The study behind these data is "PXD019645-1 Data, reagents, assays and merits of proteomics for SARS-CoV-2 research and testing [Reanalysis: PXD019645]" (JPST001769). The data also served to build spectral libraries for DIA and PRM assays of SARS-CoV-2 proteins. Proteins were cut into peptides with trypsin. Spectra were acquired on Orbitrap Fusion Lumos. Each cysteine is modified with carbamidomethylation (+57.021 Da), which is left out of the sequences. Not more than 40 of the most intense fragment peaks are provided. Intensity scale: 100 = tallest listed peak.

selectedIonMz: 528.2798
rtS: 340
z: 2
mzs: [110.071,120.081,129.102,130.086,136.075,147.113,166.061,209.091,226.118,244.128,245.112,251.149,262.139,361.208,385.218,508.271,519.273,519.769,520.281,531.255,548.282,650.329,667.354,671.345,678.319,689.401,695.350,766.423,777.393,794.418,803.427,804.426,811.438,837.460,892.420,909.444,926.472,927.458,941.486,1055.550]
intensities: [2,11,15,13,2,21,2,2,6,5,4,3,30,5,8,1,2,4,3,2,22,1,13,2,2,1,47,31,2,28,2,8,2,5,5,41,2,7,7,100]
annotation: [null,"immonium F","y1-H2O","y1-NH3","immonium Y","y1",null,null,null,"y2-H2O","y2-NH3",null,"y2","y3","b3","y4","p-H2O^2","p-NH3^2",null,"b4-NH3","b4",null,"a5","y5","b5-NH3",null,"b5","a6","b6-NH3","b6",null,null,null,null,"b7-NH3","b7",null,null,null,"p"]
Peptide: RVEYFVDK
Confidence: 0.99
Other contenders: none close
PTMs: none; Calculated mass: 1054.5447 Da; Error: +0.3 ppm; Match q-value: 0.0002; Neutral mass: 1054.545 Da; Order taken from the database: R1-E3